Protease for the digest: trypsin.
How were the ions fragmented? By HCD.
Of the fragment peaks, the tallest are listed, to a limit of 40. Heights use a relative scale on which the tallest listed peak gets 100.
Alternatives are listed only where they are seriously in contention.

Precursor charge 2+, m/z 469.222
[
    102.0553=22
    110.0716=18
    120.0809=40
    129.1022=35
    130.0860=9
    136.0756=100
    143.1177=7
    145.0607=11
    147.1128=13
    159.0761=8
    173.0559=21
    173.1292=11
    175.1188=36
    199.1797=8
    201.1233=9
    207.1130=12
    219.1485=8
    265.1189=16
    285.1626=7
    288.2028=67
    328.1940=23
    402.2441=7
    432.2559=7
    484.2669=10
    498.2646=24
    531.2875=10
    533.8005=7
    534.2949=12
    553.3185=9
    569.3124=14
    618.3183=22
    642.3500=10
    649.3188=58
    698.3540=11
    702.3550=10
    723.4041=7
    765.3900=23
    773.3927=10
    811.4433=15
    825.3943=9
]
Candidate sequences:
#1 GDFSENIR | very high, 99%
Mods: none | Monoisotopic mass: 936.4301 Da | Share of listed intensity explained: 34% | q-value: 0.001 | Termini: one end was not made by the enzyme
Assignments:
[
    102.0553=22 Imm-E
    110.0716=18 unknown
    120.0809=40 Imm-F
    129.1022=35 unknown
    130.0860=9 unknown
    136.0756=100 unknown
    143.1177=7 unknown
    145.0607=11 a2
    147.1128=13 unknown
    159.0761=8 unknown
    173.0559=21 b2
    173.1292=11 unknown
    175.1188=36 y1
    199.1797=8 unknown
    201.1233=9 unknown
    207.1130=12 unknown
    219.1485=8 unknown
    265.1189=16 unknown
    285.1626=7 unknown
    288.2028=67 y2
    328.1940=23 unknown
    402.2441=7 y3
    432.2559=7 unknown
    484.2669=10 unknown
    498.2646=24 unknown
    531.2875=10 y4
    533.8005=7 unknown
    534.2949=12 unknown
    553.3185=9 unknown
    569.3124=14 unknown
    618.3183=22 y5
    642.3500=10 unknown
    649.3188=58 unknown
    698.3540=11 unknown
    702.3550=10 unknown
    723.4041=7 unknown
    765.3900=23 y6
    773.3927=10 unknown
    811.4433=15 unknown
    825.3943=9 unknown
]